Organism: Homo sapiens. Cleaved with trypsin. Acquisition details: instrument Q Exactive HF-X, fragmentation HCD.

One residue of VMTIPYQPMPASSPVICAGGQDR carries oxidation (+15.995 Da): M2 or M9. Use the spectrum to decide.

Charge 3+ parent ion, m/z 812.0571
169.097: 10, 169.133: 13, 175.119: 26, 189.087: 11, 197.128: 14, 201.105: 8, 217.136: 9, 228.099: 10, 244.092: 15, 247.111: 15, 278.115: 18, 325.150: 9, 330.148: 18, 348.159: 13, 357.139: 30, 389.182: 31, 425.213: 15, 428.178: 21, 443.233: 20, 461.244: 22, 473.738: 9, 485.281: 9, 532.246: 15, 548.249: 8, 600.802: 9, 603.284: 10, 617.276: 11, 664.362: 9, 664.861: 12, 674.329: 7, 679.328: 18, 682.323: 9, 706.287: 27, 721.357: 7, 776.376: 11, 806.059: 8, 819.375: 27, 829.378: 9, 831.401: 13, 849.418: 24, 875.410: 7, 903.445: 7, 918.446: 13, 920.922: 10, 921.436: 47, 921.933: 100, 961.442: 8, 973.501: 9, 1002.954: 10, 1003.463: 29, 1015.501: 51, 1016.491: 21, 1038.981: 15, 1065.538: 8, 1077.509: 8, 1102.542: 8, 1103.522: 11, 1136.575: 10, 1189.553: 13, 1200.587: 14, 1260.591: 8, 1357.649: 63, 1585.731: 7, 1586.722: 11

The modification sits at M2, so the peptide is VM(ox)TIPYQPMPASSPVICAGGQDR. A fit to b2 at 247.111, b4 at 461.244 and b7 at 849.418 is obtained with M2 and not with M9.

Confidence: high
Fragment assignments: 169.097 [int. PA] | 169.133 [int. PV-28] | 175.119 [y1] | 197.128 [int. PV] | 244.092 [int. QD] | 247.111 [b2] | 330.148 [b3-18] | 348.159 [b3] | 389.182 [int. PYQ] | 443.233 [b4-18] | 461.244 [b4] | 532.246 [y5] | 603.284 [y6] | 617.276 [int. PYQPM] | 679.328 [y14(2+)] | 706.287 [y7] | 721.357 [b6] | 806.059 [parent-18(3+)] | 819.375 [y8] | 831.401 [b7-18] | 849.418 [b7] | 918.446 [y9] | 1015.501 [y10] | 1077.509 [b9] | 1102.542 [y11] | 1189.553 [y12] | 1260.591 [y13] | 1357.649 [y14] | 1585.731 [y16] | 1586.722 [y16 13C]